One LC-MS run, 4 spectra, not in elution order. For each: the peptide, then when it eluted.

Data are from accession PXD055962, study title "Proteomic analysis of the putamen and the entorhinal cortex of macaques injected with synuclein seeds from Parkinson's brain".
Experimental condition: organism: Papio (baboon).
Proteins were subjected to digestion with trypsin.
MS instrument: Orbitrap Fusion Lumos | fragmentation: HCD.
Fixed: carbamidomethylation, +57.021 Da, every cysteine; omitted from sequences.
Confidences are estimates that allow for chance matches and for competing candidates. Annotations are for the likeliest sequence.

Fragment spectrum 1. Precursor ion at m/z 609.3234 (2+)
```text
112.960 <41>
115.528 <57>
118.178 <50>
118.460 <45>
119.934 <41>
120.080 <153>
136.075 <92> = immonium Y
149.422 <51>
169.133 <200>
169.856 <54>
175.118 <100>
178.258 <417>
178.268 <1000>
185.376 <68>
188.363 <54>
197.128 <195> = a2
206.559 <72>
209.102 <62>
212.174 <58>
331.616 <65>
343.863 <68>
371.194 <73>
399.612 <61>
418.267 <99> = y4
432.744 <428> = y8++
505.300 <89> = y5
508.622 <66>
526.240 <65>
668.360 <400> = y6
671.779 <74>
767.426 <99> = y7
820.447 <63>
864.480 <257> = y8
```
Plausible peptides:
1. (pyro)-QLEPVYSSLAK (confident)
Elution time: 68.2 minutes

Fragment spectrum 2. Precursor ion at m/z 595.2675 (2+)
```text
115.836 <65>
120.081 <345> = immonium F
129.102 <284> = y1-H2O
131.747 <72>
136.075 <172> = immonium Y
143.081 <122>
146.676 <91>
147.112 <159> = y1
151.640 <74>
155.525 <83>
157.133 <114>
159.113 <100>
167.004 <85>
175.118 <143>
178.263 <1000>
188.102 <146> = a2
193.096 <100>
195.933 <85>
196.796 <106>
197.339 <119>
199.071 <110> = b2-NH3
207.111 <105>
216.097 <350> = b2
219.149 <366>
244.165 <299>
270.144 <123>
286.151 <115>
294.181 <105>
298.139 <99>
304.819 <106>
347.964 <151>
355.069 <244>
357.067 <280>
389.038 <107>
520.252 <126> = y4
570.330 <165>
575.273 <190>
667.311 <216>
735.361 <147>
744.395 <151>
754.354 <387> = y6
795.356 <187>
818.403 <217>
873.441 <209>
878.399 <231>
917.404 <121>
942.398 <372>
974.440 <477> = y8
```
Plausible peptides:
1. NTGYSFVNCK (confident)
Elution time: 33.7 minutes

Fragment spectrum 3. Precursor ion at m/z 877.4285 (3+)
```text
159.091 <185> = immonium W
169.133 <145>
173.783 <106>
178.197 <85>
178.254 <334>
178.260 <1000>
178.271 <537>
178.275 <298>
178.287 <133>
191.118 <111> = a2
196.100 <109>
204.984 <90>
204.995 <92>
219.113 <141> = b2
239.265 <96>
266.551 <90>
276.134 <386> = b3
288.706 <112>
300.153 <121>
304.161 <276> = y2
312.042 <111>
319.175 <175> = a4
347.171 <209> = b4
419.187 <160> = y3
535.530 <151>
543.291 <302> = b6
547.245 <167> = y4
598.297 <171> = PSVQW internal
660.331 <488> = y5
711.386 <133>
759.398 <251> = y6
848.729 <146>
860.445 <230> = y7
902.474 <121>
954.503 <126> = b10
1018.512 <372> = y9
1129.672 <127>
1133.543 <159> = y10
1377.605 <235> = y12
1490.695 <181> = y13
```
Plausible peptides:
1. AFGAPVPSVQWLDEDGTTVLQDER (confident)
Elution time: 80.9 minutes

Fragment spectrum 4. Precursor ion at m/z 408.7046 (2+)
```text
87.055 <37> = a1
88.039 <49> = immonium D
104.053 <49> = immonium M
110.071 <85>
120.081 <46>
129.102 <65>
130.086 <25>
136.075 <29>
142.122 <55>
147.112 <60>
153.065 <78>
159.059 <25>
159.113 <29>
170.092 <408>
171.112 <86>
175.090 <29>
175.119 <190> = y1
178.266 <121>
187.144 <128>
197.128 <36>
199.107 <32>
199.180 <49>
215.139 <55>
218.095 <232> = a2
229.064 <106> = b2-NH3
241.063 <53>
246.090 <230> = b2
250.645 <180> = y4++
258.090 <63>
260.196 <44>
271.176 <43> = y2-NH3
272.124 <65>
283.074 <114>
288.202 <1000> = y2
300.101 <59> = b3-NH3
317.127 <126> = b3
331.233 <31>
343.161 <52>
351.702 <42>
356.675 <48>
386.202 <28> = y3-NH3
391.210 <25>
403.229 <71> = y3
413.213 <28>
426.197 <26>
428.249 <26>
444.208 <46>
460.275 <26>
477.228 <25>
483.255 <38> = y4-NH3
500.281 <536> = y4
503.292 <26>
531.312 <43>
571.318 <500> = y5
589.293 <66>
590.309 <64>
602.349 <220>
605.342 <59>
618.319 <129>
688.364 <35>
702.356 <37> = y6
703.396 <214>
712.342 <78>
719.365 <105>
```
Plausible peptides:
1. NMAPDLR (confident)
Further peaks fit a co-eluting peptide: ITAAEALK, charge 2, m/z 408.74; its peaks: 147.112: y1, 215.139: b2, 260.196: y2, 331.233: y3, 460.275: y4, 531.312: y5, 602.349: y6, 703.396: y7
Elution time: 28.9 minutes